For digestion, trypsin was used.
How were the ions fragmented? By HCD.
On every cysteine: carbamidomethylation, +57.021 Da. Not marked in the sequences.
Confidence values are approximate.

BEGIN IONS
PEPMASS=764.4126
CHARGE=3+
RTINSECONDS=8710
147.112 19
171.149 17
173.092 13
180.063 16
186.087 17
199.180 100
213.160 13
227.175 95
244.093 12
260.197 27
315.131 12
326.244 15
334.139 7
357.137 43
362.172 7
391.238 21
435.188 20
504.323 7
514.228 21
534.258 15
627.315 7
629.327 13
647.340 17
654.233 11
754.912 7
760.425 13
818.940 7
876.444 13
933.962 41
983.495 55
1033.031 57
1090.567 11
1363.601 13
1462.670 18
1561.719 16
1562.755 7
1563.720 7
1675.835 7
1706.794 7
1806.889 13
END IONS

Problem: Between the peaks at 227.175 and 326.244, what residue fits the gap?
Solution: With a residue mass of 99.068, valine (V) matches the gap of 99.069.

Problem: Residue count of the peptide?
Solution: Its length is 19 residues.

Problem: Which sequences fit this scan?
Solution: ILVVDDEESIREFLEIMLK, 99%

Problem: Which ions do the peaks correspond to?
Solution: 147.112 [y1], 199.180 [a2], 213.160 [int LV], 227.175 [b2], 260.197 [y2], 326.244 [b3], 391.238 [y3], 504.323 [y4], 818.940 [y13++], 876.444 [y14++], 933.962 [y15++], 983.495 [y16++], 1033.031 [y17++]

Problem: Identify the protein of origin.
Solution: Fis family transcriptional regulator (AZI86_12160, A0A150WM96, Bdellovibrio bacteriovorus), residues 5 to 23; it is shared, with other genes numbering 3.